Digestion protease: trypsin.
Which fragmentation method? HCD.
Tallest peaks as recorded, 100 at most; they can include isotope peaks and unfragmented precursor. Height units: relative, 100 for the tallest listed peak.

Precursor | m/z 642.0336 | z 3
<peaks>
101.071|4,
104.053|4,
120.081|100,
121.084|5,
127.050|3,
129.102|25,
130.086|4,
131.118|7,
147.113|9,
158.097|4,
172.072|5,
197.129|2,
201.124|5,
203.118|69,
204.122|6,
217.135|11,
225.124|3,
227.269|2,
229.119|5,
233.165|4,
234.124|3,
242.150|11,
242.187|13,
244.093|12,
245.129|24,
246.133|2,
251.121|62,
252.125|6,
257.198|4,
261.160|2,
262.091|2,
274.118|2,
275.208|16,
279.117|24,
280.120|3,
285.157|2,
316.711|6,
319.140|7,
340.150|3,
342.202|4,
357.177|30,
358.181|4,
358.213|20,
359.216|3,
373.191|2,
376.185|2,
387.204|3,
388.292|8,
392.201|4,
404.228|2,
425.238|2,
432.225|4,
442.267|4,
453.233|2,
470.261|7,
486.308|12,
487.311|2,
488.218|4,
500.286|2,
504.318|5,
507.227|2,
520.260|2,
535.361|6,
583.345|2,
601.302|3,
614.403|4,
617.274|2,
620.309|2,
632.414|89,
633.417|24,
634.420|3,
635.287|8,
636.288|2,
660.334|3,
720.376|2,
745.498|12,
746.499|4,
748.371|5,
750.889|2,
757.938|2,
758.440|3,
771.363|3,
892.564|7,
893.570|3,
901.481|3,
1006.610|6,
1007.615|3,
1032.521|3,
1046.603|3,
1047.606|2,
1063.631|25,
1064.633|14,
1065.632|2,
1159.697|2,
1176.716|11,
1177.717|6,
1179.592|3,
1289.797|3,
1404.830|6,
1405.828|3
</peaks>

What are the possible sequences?
FMLQDLLGNFIPFLKK (99%)

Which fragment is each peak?
immonium Q	101.071
immonium M	104.053
immonium F	120.081
immonium F M+1	121.084
y_1-H2O	129.102
y_1-NH3	130.086
y_1	147.113
internal GN	172.072
internal DL-CO	201.124
internal PF-CO	217.135
internal DL	229.119
internal FI-CO	233.165
internal LQ	242.150
internal LK	242.187
internal QD	244.093
internal PF	245.129
internal PF M+1	246.133
a_2	251.121
a_2 M+1	252.125
y_2-H2O	257.198
internal FI	261.160
y_2	275.208
b_2	279.117
b_2 M+1	280.120
internal LGN	285.157
y_5 2+	316.711
internal GNF	319.140
internal DLL	342.202
internal LQD	357.177
internal LQD M+1	358.181
internal FIP	358.213
internal FIP M+1	359.216
internal MLQ	373.191
y_3	388.292
b_3	392.201
internal LGNF	432.225
internal LQDL	470.261
internal PFLK	486.308
internal PFLK M+1	487.311
internal MLQD	488.218
b_4	520.260
y_4	535.361
b_5-H2O	617.274
y_5	632.414
y_5 M+1	633.417
y_5 M+2	634.420
b_5	635.287
b_5 M+1	636.288
a_6	720.376
y_6	745.498
y_6 M+1	746.499
b_6	748.371
y_13-H2O 2+	757.938
y_13-NH3 2+	758.440
y_7	892.564
y_7 M+1	893.570
y_8	1006.610
y_8 M+1	1007.615
b_9	1032.521
y_9-NH3	1046.603
y_9-NH3 M+1	1047.606
y_9	1063.631
y_9 M+1	1064.633
y_9 M+2	1065.632
y_10-NH3	1159.697
y_10	1176.716
y_10 M+1	1177.717
b_10	1179.592
y_11	1289.797
y_12	1404.830
y_12 M+1	1405.828

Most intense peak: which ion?
m/z 120.081 is identified as immonium F, representing the immonium ion of phenylalanine.